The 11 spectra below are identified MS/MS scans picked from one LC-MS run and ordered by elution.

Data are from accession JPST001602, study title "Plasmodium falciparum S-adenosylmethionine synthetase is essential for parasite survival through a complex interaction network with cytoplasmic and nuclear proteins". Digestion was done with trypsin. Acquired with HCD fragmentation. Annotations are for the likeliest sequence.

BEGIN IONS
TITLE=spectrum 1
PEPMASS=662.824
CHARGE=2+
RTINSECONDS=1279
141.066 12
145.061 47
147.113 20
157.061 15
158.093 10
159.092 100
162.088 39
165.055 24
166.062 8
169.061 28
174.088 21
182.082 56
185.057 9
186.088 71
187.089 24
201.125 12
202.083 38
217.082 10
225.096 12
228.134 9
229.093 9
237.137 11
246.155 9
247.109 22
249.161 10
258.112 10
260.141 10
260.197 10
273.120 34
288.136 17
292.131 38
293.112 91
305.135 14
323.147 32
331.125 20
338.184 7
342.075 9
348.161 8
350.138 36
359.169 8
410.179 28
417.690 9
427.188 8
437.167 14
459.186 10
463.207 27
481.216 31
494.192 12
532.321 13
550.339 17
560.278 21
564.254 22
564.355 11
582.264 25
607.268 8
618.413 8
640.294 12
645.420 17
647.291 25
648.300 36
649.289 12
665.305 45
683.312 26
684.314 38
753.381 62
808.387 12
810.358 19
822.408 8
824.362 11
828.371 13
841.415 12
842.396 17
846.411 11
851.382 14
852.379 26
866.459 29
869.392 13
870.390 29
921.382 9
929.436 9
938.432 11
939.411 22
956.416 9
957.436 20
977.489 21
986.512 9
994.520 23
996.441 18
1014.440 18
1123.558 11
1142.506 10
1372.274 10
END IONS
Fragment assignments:
  147.11 y(1) +K
  260.20 y(2) +I
  753.38 y(6)
  866.46 y(7) +I
  994.52 y(8) +Q
  1123.56 y(9) +E
  202.08 b(2) +NS
  331.13 b(3) +E
  459.19 b(4) +Q
  977.49 y(8)-NH3
  185.06 b(2)-NH3
  174.09 a(2)
Best candidate: NSEQISENYIK (90%)

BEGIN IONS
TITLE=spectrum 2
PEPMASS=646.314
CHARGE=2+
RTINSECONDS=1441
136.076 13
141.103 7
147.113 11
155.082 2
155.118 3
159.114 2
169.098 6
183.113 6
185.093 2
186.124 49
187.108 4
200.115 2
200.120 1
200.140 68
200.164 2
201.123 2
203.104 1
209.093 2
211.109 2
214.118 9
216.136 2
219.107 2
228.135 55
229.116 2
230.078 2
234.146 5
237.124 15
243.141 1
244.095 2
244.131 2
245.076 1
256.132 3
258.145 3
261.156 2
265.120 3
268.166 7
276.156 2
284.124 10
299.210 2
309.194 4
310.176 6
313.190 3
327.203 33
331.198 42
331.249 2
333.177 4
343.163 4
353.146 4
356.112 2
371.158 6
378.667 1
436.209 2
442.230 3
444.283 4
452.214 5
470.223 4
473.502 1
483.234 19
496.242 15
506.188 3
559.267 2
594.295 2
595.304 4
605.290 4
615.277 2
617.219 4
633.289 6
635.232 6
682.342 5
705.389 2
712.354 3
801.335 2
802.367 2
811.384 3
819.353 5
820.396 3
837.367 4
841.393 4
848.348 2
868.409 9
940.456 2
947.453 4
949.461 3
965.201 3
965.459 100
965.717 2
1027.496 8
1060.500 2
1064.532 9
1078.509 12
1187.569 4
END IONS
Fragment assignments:
  147.11 y(1) +K
  234.15 y(2) +S
  331.20 y(3) +P
  444.28 y(4) +I
  705.39 y(6) +NF
  949.46 y(8) +ED
  1078.51 y(9) +E
  214.12 b(2) +NV
  343.16 b(3) +E
  848.35 b(7)
  216.14 y(2)-H2O
  313.19 y(3)-H2O
  1060.50 y(9)-H2O
  186.12 a(2)
  506.19 internal-EDNF
Best candidate: NVEEDNFIPSK (99%)
Likely co-fragmented peptide: NLVPGESVYGEK (2+), giving b(2) 228.14, y(2) 276.16, b(3) 327.20, y(3) 333.18, y(4) 496.24, y(6) 682.34, y(7) 811.38, y(8) 868.41, y(9) 965.46, y(10) 1064.53

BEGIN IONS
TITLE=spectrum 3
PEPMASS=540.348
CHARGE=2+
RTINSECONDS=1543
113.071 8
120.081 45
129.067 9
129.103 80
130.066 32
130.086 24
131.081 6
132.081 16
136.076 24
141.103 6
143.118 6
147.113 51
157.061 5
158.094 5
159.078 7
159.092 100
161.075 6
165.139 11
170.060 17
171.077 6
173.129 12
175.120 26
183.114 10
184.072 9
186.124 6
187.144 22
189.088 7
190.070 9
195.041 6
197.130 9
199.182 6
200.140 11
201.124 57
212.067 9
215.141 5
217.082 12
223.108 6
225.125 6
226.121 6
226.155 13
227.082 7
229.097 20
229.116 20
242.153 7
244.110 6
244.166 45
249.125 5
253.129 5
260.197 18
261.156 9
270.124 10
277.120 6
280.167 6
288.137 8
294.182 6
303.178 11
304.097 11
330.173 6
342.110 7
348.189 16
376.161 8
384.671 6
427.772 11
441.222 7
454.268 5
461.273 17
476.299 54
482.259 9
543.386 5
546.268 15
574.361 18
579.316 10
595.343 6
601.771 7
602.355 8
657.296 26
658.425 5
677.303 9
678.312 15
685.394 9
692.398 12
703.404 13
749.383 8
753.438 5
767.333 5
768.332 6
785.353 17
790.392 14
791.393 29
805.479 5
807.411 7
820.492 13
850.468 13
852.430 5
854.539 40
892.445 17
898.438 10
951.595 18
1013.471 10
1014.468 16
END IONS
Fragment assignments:
  147.11 y(1) +K
  260.20 y(2) +L
  543.39 y(5) +GII
  854.54 y(8) +PVD
  427.77 y(8) 2+
  951.60 y(9) +P
  476.30 y(9) 2+
  226.16 b(2) +KP
  820.49 b(8)
  129.10 y(1)-H2O
  130.09 y(1)-NH3
Best candidate: KPPVDGIILK (99%)
Likely co-fragmented peptide: VEWGMDLQSEHER (3+), giving y(1) 175.12, y(3) 441.22, y(5) 657.30, y(6) 785.35, y(7) 898.44, y(8) 1013.47

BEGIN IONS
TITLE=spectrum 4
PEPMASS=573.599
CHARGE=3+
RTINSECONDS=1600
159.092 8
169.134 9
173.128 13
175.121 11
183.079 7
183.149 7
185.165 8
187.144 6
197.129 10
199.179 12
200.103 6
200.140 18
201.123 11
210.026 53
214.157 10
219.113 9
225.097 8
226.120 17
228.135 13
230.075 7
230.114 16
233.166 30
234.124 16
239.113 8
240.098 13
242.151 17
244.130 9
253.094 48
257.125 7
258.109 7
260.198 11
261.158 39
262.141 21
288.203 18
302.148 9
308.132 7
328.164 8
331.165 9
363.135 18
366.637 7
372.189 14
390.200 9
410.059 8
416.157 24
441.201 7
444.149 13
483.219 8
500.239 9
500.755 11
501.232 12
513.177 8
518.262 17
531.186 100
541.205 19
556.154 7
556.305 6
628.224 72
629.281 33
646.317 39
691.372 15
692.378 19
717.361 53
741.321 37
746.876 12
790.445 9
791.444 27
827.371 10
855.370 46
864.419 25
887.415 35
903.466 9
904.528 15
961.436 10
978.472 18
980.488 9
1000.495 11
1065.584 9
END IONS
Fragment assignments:
  261.16 y(2) +NK
  390.20 y(3) +E
  518.26 y(4) +Q
  646.32 y(5) +Q
  717.36 y(6) +A
  864.42 y(7) +F
  978.47 y(8) +N
  253.09 b(2) +DH
  416.16 b(3) +Y
  531.19 b(4) +D
  741.32 b(6) +PL
  855.37 b(7) +N
  244.13 y(2)-NH3
  372.19 y(3)-H2O
  500.24 y(4)-H2O
  501.23 y(4)-NH3
  629.28 y(5)-NH3
  961.44 y(8)-NH3
  513.18 b(4)-H2O
  225.10 a(2)
  827.37 a(7)
  200.10 internal-AQ
  200.14 internal-LN-CO
  219.11 internal-FA
  228.14 internal-LN
  230.11 internal-QE-CO
  240.10 internal-QE-H2O
  257.13 internal-QQ
  258.11 internal-QE
  328.16 internal-AQQ
Best candidate: DHYDPLNFAQQENK (99%)

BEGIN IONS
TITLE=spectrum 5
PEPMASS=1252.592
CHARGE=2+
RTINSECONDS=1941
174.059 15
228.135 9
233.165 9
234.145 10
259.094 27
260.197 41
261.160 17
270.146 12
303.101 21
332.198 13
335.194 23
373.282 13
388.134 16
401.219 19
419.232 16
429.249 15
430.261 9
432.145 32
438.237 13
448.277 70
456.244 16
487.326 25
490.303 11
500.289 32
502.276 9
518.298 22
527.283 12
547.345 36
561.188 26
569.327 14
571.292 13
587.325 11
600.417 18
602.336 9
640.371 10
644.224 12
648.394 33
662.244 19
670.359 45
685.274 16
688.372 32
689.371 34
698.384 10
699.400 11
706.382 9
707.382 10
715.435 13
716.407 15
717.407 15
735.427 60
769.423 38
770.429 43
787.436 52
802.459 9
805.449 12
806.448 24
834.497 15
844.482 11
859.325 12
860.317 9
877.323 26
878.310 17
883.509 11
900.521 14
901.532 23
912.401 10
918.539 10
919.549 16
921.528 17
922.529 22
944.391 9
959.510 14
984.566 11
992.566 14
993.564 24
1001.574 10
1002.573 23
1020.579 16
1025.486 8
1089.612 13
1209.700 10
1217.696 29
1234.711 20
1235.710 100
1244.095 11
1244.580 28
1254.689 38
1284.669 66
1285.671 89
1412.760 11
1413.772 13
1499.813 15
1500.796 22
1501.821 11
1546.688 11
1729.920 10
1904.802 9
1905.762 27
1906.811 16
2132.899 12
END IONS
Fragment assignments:
  260.20 y(2) +LK
  373.28 y(3) +I
  487.33 y(4) +N
  600.42 y(5) +I
  715.44 y(6) +D
  844.48 y(7) +E
  959.51 y(8) +D
  1284.67 y(11) +PLD
  1412.76 y(12) +K
  1499.81 y(13) +S
  174.06 b(1) +[Acetyl]-M
  303.10 b(2) +E
  432.15 b(3) +E
  561.19 b(4) +E
  662.24 b(5) +T
  877.32 b(7) +NT
  1904.80 b(16)
  698.38 y(12)-NH3 2+
  644.22 b(5)-H2O
  859.33 b(7)-H2O
  944.39 b(16)-NH3 2+
  1244.10 precursor-NH3 2+
  388.13 internal-EEE
  456.24 internal-DINI
  685.27 internal-PLDDED
  1285.67 y(11) iso1
  1413.77 y(12) iso1
Best candidate: [Acetyl]-MEEETNTQSKPLDDEDINILK (99%)

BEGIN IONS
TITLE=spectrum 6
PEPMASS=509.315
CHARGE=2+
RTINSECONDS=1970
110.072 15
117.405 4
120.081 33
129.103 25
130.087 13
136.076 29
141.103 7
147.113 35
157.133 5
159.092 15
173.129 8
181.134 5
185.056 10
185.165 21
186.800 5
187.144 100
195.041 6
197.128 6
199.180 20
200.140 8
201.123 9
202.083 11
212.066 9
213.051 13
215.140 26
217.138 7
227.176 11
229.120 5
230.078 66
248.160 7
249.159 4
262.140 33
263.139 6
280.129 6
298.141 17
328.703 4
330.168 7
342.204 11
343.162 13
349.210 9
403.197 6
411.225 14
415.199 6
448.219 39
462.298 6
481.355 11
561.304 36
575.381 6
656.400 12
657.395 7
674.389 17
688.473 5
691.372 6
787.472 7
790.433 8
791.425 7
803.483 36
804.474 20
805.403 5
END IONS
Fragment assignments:
  147.11 y(1) +K
  248.16 y(2) +T
  349.21 y(3) +T
  462.30 y(4) +L
  575.38 y(5) +L
  688.47 y(6) +I
  803.48 y(7) +D
  215.14 b(2) +TL
  330.17 b(3) +D
  129.10 y(1)-H2O
  130.09 y(1)-NH3
  197.13 b(2)-H2O
  187.14 a(2)
  342.20 internal-LDI
Best candidate: TLDILLTTK (99%)

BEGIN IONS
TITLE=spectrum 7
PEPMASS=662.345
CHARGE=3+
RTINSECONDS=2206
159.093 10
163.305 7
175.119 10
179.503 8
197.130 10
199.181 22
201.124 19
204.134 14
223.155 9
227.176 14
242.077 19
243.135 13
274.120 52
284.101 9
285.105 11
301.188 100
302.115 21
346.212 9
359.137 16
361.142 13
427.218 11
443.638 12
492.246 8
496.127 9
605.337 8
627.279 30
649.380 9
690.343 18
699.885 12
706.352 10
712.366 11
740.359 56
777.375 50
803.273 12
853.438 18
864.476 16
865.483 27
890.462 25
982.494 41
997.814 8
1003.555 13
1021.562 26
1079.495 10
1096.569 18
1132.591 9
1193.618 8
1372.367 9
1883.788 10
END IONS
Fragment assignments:
  346.21 y(3) +QAK
  690.34 y(6) +TNE
  777.38 y(7) +S
  890.46 y(8) +I
  1003.56 y(9) +L
  1132.59 y(10) +E
  627.28 b(6)
  740.36 b(7) +L
  853.44 b(8) +I
  427.22 b(8) 2+
  982.49 b(9) +E
  201.12 y(2)-NH3
  712.37 a(7)
Best candidate: HSISSDLIELISTNEQAK (90%)

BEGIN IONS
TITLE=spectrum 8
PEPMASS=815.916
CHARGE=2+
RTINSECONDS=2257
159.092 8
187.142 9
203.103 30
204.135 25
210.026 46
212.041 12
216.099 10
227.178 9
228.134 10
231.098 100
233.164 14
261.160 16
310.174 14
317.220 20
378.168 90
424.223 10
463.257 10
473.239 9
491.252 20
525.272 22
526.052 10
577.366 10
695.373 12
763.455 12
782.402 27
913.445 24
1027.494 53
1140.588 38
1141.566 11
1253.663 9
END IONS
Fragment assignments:
  310.17 y(2) +YK
  424.22 y(3) +N
  525.27 y(4) +T
  695.37 y(6) +GL
  782.40 y(7) +S
  913.45 y(8) +M
  1027.49 y(9) +N
  1140.59 y(10) +I
  1253.66 y(11) +L
  231.10 b(2) +TE
  378.17 b(3) +F
  491.25 b(4) +L
  473.24 b(4)-H2O
  203.10 a(2)
  463.26 a(4)
  216.10 internal-TN
  227.18 internal-LI
  228.13 internal-IN
  233.16 internal-FL-CO
  261.16 internal-FL
Best candidate: TEFLINMSGLTNYK (99%)

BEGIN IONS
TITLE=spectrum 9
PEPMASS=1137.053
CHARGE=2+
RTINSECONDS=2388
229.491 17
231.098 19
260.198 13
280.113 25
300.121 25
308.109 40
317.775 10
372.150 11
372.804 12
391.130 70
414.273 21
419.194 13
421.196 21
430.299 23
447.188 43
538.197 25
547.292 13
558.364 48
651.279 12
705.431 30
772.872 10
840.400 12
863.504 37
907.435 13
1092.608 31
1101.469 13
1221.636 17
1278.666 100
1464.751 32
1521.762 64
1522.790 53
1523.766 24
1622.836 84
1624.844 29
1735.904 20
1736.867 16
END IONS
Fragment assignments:
  260.20 y(2) +LK
  430.30 y(4) +GL
  558.36 y(6) +GA
  705.43 y(7) +F
  863.50 y(9) +GT
  1092.61 y(11) +TQ
  1221.64 y(12) +E
  1278.67 y(13) +G
  1464.75 y(14) +W
  1521.76 y(15) +G
  1622.84 y(16) +T
  1735.90 y(17) +I
  231.10 b(2) +TE
  391.13 b(3) +C[Carbamidomethyl]
  538.20 b(4) +F
  651.28 b(5) +I
  280.11 internal-C[Carbamidomethyl]F-CO
  308.11 internal-C[Carbamidomethyl]F
Best candidate: TEC[Carbamidomethyl]FITGWGETQGTFGAGLLK (99%)

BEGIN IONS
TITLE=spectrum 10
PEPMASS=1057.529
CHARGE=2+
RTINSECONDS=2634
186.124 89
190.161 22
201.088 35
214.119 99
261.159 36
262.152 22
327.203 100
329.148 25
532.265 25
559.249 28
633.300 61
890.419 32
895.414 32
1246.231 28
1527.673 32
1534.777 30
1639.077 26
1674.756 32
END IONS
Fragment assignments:
  261.16 y(2) +NK
  895.41 y(7)
  1527.67 y(12)
  1674.76 y(13) +F
  214.12 b(2) +NV
  327.20 b(3) +I
  186.12 a(2)
Best candidate: NVILFEENIFDNYLENK (90%)

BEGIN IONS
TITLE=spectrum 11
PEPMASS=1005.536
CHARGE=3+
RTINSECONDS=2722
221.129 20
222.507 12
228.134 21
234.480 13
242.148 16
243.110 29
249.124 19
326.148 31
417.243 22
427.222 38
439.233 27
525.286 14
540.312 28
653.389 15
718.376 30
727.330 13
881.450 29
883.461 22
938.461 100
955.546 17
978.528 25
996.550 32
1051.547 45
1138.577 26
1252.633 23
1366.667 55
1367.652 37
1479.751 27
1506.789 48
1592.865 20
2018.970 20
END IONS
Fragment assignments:
  417.24 y(3) +LER
  718.38 y(6) +ATE
  938.46 y(8) +GY
  1051.55 y(9) +I
  1138.58 y(10) +S
  1252.63 y(11) +N
  1366.67 y(12) +N
  1479.75 y(13) +I
  243.11 b(2) +NQ
  883.46 b(8)
  996.55 b(9) +L
  326.15 b(3)-H2O
  439.23 b(4)-H2O
  228.13 internal-VQ
  427.22 internal-PSLE
  653.39 internal-PSLEII
Best candidate: NQTIAVQQLPSLEIINNSIGYATELER (90%)